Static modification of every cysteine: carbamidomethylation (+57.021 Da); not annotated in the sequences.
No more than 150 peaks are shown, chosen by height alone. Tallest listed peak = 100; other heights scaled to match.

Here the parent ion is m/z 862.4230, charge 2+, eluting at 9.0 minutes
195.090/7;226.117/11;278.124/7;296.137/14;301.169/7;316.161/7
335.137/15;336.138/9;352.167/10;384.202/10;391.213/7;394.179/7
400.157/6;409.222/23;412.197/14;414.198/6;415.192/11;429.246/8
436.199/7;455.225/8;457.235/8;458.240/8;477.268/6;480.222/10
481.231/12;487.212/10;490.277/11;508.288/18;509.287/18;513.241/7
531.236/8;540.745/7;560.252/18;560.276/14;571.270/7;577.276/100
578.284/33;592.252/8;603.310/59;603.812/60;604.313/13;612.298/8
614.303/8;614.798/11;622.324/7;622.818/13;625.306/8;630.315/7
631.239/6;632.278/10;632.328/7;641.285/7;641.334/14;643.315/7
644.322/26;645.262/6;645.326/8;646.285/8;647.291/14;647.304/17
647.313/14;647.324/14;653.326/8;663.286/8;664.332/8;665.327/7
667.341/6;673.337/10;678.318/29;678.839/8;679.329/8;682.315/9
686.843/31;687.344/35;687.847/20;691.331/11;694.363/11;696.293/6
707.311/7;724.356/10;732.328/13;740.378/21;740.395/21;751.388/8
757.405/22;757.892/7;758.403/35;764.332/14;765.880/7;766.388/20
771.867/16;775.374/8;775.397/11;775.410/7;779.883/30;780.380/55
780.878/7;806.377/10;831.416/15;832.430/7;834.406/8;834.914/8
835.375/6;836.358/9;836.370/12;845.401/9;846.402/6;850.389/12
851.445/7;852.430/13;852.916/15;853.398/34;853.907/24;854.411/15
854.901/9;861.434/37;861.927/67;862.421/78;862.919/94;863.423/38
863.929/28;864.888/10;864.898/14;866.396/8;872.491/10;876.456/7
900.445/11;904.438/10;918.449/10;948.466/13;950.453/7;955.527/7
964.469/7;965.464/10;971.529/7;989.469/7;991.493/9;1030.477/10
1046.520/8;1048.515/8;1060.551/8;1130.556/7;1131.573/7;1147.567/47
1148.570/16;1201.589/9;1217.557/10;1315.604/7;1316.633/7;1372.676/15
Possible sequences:
1. GHTLVWHSQTPQWF: 99%
PTMs: none
Elemental formula: C82H110N22O20
Theoretical neutral mass: 1722.8267 Da
Precursor error: +2.8 ppm
Share of listed intensity explained: 41%
Backbone bonds with an ion: 12 of 13
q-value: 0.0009
Source protein: Beta-xylanase (Cthe_0912, A3DDW7)
Location: 275-288
Observed mass: 1722.831 Da
Annotation: 195.090 [b_2]; 278.124 [b_3-H2O]; 296.137 [b_3]; 352.167 [y_2]; 391.213 [b_4-H2O]; 409.222 [b_4]; 412.197 [int PQW]; 414.198 [int SQTP]; 455.225 [int QTPQ]; 480.222 [y_3]; 490.277 [b_5-H2O]; 508.288 [b_5]; 560.252 [y_4-NH3]; 577.276 [y_4]; 578.284 [y_4 iso1]; 614.303 [b_11-NH3^2+]; 622.818 [b_11^2+]; 678.318 [y_5]; 686.843 [b_12^2+]; 687.344 [b_12^2+ iso1]; 687.847 [b_12^2+ iso2]; 694.363 [b_6]; 779.883 [b_13^2+]; 780.380 [b_13^2+ iso1]; 780.878 [b_13^2+ iso2]; 806.377 [y_6]; 831.416 [b_7]; 862.421 [p^2+]; 862.919 [p^2+ iso1]; 863.423 [p^2+ iso2]; 863.929 [p^2+ iso3]; 900.445 [b_8-H2O]; 918.449 [b_8]; 1030.477 [y_8]; 1046.520 [b_9]; 1130.556 [b_10-NH3]; 1147.567 [b_10]; 1148.570 [b_10 iso1]; 1315.604 [y_10]; 1372.676 [b_12]

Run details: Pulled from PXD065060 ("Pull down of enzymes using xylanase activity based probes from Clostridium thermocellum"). Sample species: Acetivibrio thermocellus DSM 2360. Recorded for this sample: strain: DSM 2360; material: secretome; medium: MTC medium with cellobiose. Proteolysis: trypsin. Mass spectrometer: timsTOF HT.